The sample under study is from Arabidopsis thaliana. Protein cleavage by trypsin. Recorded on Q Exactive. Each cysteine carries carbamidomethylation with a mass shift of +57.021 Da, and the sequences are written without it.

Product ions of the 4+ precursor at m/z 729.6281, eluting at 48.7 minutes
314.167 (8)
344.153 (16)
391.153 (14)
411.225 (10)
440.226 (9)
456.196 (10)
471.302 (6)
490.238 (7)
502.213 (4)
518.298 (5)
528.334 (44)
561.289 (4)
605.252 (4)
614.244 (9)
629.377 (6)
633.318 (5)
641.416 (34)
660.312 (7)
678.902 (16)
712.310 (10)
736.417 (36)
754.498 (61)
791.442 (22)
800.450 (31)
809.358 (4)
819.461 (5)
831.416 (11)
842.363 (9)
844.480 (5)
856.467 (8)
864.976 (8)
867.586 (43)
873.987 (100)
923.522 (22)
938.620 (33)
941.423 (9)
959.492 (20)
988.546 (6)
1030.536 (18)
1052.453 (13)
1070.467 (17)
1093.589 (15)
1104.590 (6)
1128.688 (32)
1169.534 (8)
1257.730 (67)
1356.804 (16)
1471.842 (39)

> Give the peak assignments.
- y(4)+, 471.302
- y(5)+ +G, 528.334
- y(6)+ +I, 641.416
- y(7)+ +L, 754.498
- y(8)+ +I, 867.586
- y(9)+ +A, 938.620
- y(10)+ +W(kyn), 1128.688
- y(11)+ +E, 1257.730
- y(11)++, 629.377
- y(12)+ +V, 1356.804
- y(12)++, 678.902
- y(13)+ +D, 1471.842
- y(13)++, 736.417
- y(14)++ +Q, 800.450
- y(15)++ +F, 873.987
- y(16)++ +V, 923.522
- y(19)++ +PNE, 1093.589
- b(9)+, 941.423
- b(10)+ +E, 1070.467
- b(11)+ +V, 1169.534
- y(14)-H2O++, 791.442
- y(15)-H2O++, 864.976
- b(7)-H2O+, 712.310
- b(8)-H2O+, 809.358
- b(10)-H2O+, 1052.453

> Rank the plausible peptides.
EVDIGTDPNEVFQDVEW(kyn)AILIGAKPR, probable

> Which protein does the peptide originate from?
Malate dehydrogenase [NADP], chloroplastic (At5g58330, Q8H1E2), residues 162 to 187 (other genes whose proteins hold it: 2).